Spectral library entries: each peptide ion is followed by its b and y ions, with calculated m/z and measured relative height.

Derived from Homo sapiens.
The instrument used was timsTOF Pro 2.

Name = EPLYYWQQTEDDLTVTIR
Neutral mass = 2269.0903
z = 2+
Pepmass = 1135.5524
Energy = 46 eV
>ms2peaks
mz 340.187 abund 66 = b3
mz 389.251 abund 100 = y3
mz 488.319 abund 55 = y4
mz 503.250 abund 74 = b4
mz 589.367 abund 36 = y5
mz 666.313 abund 28 = b5
mz 702.451 abund 67 = y6
mz 852.393 abund 32 = b6
mz 932.505 abund 14 = y8
mz 1061.547 abund 34 = y9
mz 1162.595 abund 32 = y10
mz 1290.654 abund 33 = y11

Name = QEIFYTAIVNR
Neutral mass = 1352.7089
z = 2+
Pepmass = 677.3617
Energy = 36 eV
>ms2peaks
mz 258.108 abund 30 = b2
mz 289.162 abund 15 = y2
mz 371.193 abund 61 = b3
mz 388.230 abund 33 = y3
mz 501.314 abund 60 = y4
mz 518.261 abund 30 = b4
mz 572.352 abund 36 = y5
mz 673.399 abund 100 = y6
mz 681.324 abund 17 = b5
mz 836.462 abund 64 = y7
mz 983.531 abund 46 = y8
mz 1096.615 abund 63 = y9

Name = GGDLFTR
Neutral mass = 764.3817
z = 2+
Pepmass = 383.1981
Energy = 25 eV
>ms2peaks
mz 230.077 abund 38 = b3
mz 276.167 abund 62 = y2
mz 423.235 abund 89 = y3
mz 536.319 abund 100 = y4
mz 651.346 abund 82 = y5
mz 708.367 abund 18 = y6

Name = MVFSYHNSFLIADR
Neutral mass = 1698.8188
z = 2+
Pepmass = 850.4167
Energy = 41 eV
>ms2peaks
mz 231.116 abund 100 = b2
mz 290.146 abund 42 = y2
mz 361.183 abund 93 = y3
mz 378.185 abund 38 = b3
mz 465.217 abund 42 = b4
mz 474.267 abund 56 = y4
mz 587.351 abund 42 = y5
mz 734.420 abund 95 = y6
mz 765.339 abund 47 = b6
mz 821.452 abund 75 = y7
mz 935.495 abund 71 = y8
mz 1072.553 abund 18 = y9
mz 1113.482 abund 20 = b9

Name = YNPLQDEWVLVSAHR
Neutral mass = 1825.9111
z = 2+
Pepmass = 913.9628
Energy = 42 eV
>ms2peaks
mz 278.114 abund 90 = b2
mz 375.166 abund 64 = b3
mz 383.215 abund 66 = y3
mz 470.247 abund 100 = y4
mz 488.250 abund 74 = b4
mz 569.315 abund 36 = y5
mz 682.399 abund 64 = y6
mz 781.468 abund 43 = y7
mz 967.547 abund 17 = y8
mz 1046.458 abund 17 = b8
mz 1096.590 abund 41 = y9

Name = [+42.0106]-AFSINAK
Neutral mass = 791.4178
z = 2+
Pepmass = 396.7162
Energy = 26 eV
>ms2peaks
mz 261.123 abund 12 = b2
mz 332.193 abund 49 = y3
mz 348.155 abund 10 = b3
mz 445.277 abund 17 = y4
mz 461.239 abund 15 = b4
mz 532.309 abund 100 = y5
mz 646.320 abund 4 = b6

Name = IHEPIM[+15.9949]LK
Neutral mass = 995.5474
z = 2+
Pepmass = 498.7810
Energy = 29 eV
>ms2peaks
mz 251.150 abund 70 = b2
mz 260.197 abund 13 = y2
mz 380.193 abund 45 = b3
mz 407.232 abund 15 = y3
mz 477.246 abund 17 = b4
mz 520.316 abund 29 = y4
mz 590.330 abund 37 = b5
mz 617.369 abund 100 = y5
mz 737.365 abund 6 = b6
mz 746.412 abund 38 = y6
mz 883.471 abund 34 = y7

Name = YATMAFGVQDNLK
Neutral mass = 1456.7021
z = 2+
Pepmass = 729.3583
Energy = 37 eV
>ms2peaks
mz 235.108 abund 30 = b2
mz 336.155 abund 47 = b3
mz 374.240 abund 41 = y3
mz 467.196 abund 23 = b4
mz 489.267 abund 26 = y4
mz 538.233 abund 34 = b5
mz 617.325 abund 46 = y5
mz 685.301 abund 33 = b6
mz 716.394 abund 17 = y6
mz 773.415 abund 100 = y7
mz 920.484 abund 83 = y8
mz 991.521 abund 41 = y9
mz 1122.561 abund 41 = y10
mz 1223.609 abund 20 = y11

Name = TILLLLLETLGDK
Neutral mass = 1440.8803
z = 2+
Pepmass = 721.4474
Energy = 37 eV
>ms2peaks
mz 328.223 abund 64 = b3
mz 662.336 abund 78 = y6
mz 775.420 abund 94 = y7
mz 888.504 abund 61 = y8
mz 1001.588 abund 100 = y9

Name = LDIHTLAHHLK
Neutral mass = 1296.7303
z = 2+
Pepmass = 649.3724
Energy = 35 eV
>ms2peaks
mz 397.256 abund 30 = y3
mz 479.261 abund 59 = b4
mz 534.315 abund 84 = y4
mz 580.309 abund 31 = b5
mz 693.393 abund 31 = b6
mz 718.436 abund 30 = y6
mz 764.430 abund 45 = b7
mz 819.484 abund 100 = y7
mz 901.489 abund 89 = b8
mz 956.542 abund 72 = y8
mz 1038.548 abund 31 = b9